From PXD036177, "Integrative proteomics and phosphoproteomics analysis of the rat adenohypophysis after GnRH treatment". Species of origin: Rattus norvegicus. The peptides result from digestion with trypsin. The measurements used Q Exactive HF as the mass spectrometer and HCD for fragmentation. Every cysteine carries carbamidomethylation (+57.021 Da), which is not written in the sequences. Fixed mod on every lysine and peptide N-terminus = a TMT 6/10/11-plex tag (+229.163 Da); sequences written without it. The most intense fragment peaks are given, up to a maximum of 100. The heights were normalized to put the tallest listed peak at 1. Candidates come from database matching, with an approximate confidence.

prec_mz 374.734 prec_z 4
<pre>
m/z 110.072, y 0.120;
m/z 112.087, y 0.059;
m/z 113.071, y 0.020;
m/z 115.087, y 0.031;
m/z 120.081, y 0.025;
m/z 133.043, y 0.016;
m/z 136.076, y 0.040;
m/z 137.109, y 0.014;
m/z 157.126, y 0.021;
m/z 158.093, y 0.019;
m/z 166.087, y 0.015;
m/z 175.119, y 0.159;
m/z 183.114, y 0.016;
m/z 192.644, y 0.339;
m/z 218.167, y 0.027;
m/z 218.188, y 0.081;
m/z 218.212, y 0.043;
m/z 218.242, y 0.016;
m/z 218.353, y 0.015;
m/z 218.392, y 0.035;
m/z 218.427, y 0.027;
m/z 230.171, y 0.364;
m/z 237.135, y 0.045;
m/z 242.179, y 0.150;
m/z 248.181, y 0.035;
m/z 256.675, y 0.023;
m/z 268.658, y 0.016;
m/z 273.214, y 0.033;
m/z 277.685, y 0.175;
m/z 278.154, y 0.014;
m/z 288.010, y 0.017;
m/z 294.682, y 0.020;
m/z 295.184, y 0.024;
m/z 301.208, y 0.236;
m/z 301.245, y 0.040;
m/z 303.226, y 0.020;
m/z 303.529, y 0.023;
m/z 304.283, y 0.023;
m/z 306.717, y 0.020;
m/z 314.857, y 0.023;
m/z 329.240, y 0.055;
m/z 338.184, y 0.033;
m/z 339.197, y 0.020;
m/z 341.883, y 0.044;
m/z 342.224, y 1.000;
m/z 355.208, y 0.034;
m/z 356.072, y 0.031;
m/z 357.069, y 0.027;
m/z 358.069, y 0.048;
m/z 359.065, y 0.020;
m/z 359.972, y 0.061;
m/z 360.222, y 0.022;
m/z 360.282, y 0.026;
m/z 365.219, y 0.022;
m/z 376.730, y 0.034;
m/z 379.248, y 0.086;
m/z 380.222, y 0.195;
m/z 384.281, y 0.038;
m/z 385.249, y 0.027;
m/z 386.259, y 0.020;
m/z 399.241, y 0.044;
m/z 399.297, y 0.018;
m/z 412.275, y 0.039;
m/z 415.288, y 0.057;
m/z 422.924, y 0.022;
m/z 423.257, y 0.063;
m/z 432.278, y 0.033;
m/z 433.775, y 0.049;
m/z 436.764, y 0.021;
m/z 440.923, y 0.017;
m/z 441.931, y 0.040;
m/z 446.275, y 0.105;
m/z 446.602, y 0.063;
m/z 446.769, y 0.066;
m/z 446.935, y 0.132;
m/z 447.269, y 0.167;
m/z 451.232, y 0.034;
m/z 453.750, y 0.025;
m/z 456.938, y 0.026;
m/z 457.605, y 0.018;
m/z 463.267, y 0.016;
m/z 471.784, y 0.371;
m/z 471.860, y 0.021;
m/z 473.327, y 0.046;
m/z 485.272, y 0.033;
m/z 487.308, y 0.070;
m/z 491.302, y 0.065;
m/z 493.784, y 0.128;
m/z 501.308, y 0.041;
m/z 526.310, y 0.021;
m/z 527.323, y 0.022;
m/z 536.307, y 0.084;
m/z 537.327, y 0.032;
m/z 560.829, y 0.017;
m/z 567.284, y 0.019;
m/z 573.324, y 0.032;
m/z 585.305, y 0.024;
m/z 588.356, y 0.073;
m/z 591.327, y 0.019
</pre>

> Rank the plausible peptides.
1. APRPTRPDK (0.99)

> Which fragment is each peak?
- 491.302: y2
- 588.356: y3
- 294.682: y3(2+)
- 423.257: y5(2+)
- 471.784: y6(2+)
- 314.857: y6(3+)
- 399.241: y8(3+)
- 301.208: b1
- 277.685: b3(2+)
- 376.730: b5(2+)
- 303.529: b6(3+)
- 560.829: b8(2+)
- 463.267: y6-NH3(2+)
- 446.275: b6-NH3(2+)
- 273.214: a1
- 355.208: RPT internal
- 112.087: imm(R-NH3)
- 230.171: intact tag

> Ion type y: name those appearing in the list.
y2, y3, y5, y6 and y8.

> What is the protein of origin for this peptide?
Large ribosomal subunit protein eL15 (Rpl15, P61314), residues 39 to 47; the same sequence is also encoded elsewhere (other genes: 2).

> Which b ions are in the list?
b1, b3, b5, b6 and b8.